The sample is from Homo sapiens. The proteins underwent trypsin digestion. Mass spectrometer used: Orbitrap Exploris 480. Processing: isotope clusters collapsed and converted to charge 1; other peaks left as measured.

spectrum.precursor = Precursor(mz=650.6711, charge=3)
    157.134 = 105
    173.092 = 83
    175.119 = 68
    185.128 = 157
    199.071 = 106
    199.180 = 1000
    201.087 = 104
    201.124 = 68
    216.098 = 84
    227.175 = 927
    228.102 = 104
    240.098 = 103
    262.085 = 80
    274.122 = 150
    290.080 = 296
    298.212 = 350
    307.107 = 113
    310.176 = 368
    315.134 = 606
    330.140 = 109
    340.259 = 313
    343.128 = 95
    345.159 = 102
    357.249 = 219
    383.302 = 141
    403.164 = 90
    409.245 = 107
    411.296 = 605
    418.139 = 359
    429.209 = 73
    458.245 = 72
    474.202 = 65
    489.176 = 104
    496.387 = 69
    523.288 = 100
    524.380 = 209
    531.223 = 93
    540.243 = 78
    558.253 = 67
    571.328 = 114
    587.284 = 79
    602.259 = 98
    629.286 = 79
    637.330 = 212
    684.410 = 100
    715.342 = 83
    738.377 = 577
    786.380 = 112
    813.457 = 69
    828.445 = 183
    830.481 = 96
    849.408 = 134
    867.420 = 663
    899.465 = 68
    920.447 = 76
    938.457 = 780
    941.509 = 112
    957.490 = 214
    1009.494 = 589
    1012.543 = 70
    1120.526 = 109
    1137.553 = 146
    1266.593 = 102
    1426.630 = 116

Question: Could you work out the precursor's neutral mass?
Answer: First m/z − 1.00728, then × 3: 1948.991 Da.

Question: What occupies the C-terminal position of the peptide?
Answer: Lysine, i.e. K.

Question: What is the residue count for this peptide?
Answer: The peptide has 17 residues.

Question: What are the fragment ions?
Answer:
  310.176 y2 +YK
  409.245 y3 +V
  523.288 y4 +N
  637.330 y5 +N
  738.377 y6 +T
  867.420 y7 +E
  938.457 y8 +A
  1009.494 y9 +A
  1137.553 y10 +Q
  1266.593 y11 +E
  1426.630 y12 +C(cam)
  227.175 b2 +IL
  340.259 b3 +L
  411.296 b4 +A
  524.380 b5 +I
  684.410 b6 +C(cam)
  813.457 b7 +E
  941.509 b8 +Q
  1012.543 b9 +A
  849.408 y7-H2O
  920.447 y8-H2O
  1120.526 y10-NH3
  199.180 a2
  383.302 a4
  496.387 a5
  157.134 internal LA-CO
  173.092 internal AE-CO
  185.128 internal LA
  201.087 internal AE
  216.098 internal TN
  262.085 internal C(cam)E-CO
  274.122 internal IC(cam)
  290.080 internal C(cam)E
  298.212 internal LLA
  330.140 internal TNN
  345.159 internal AIC(cam)
  403.164 internal IC(cam)E
  418.139 internal C(cam)EQ
  429.209 internal TNNV
  458.245 internal LAIC(cam)
  474.202 internal AIC(cam)E
  489.176 internal C(cam)EQA
  531.223 internal IC(cam)EQ

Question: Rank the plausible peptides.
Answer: {"ILLAIC(cam)EQAAETNNVYK": "99%"}

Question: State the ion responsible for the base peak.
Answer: Ion a2 is the peak at m/z 199.180: the first 2 residues (IL), charge 1+, minus CO.

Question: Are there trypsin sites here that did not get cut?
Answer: It has none.